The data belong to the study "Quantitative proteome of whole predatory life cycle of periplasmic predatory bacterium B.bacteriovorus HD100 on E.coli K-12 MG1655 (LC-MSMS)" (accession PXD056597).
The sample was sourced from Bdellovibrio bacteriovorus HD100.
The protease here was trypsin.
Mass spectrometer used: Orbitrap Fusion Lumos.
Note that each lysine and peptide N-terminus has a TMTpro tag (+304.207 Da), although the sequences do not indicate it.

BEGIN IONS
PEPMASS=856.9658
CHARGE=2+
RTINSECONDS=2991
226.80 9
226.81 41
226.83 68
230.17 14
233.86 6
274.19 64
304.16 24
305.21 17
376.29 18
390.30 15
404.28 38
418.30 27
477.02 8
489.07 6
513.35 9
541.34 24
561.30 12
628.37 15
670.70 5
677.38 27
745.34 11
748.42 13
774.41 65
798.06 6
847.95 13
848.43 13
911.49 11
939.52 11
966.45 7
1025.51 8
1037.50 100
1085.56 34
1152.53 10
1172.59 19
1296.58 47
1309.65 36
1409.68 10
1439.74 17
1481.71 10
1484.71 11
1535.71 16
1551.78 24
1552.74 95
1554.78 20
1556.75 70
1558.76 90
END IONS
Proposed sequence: VHSPVDGNITDVR, 0.90
Modified residues: only the fixed ones
Chemical formula: C67[13C]7H122N20[15N]2O24
Calculated mass: 1711.9178 Da
Precursor mass error: -0.4 ppm
Share of listed intensity explained: 30%
Backbone bonds with an ion: 5 of 12
Source protein: phosphatidylserine decarboxylase (psd, Q6MLZ2)
Location: 150-162
Taxon: Bdellovibrio bacteriovorus
Fragment ions: 274.19 y2 +VR | 774.41 y7 | 1085.56 y10 +PVD | 1172.59 y11 +S | 1309.65 y12 +H | 404.28 b1 +V | 541.34 b2 +H | 628.37 b3 +S | 939.52 b6 +PVD | 1439.74 b11 | 376.29 a1 | 513.35 a2 | 305.21 cleaved tag
Another precursor seems to contribute: IGSDAYNQGLSER, charge 2, m/z 857.44; its peaks: 304.16 y2 | 561.30 y5 | 677.38 b4 | 748.42 b5 | 1037.50 y9 | 1152.53 y10 | 1296.58 y12